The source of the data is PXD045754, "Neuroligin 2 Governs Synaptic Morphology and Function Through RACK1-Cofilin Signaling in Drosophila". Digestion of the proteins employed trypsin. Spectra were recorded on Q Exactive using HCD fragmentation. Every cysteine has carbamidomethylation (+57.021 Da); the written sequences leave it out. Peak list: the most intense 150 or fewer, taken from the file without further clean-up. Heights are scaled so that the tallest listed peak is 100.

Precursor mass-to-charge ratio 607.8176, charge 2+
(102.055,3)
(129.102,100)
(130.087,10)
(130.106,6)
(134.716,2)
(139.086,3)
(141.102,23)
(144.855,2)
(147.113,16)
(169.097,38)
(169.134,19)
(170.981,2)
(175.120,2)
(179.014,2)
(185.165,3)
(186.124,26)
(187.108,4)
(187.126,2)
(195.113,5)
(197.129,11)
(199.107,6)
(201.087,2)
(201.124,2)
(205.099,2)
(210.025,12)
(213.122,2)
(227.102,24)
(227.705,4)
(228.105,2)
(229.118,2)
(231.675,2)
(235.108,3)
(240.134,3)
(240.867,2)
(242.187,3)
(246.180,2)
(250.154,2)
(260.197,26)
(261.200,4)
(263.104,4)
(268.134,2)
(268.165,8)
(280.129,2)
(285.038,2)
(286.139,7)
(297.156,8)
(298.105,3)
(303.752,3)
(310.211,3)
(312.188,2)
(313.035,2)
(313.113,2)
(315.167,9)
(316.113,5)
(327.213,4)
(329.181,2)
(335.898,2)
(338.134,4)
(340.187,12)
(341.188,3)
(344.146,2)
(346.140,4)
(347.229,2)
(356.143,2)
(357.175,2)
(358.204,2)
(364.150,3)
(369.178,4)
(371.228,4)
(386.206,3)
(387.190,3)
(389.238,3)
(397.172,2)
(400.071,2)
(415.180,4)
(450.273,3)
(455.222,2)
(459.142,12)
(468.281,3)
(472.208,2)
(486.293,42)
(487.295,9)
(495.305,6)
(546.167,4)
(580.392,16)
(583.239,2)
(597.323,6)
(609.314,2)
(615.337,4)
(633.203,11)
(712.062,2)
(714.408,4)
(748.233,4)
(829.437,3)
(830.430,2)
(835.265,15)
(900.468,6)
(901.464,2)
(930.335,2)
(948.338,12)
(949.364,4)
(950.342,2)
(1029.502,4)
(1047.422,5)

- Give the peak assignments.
  imm E at 102.055, y1-H2O at 129.102, y1-NH3 at 130.087, y1-H2O+i at 130.106, y1 at 147.113, b2-NH3 at 169.097, b2 at 186.124, b2+i at 187.126, y2-H2O at 242.187, y2 at 260.197, y2+i at 261.200, ADV internal at 286.139, b3-H2O at 297.156, EAD-H2O internal at 298.105, b3 at 315.167, EAD internal at 316.113, KEA internal at 329.181, EPE-H2O internal at 338.134, PEL internal at 340.187, PEL internal+i at 341.188, DVE internal at 344.146, EPE internal at 356.143, b4-NH3 at 369.178, y3-H2O at 371.228, b4 at 386.206, y3 at 389.238, EADV internal at 415.180, y4-H2O at 468.281, y4 at 486.293, y4+i at 487.295, y5-H2O at 597.323, y5 at 615.337, y6 at 714.408, y7 at 829.437, y8 at 900.468, y8+i at 901.464, y9 at 1029.502

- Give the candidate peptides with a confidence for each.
  1. GKEADVEPELK | 99%

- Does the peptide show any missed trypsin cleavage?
  Missed cleavage count: 1; located after K2.

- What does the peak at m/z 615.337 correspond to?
  The peak at m/z 615.337 is the ion y5, which here means the last 5 residues (EPELK), charge 1+.

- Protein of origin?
  Trehalose transporter 1 (Tret1, A1Z8N1), residues 597 to 607; number of other genes with the same peptide: 1.

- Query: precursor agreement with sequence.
  The error is +1.3 ppm, given a calculated m/z of 607.8168.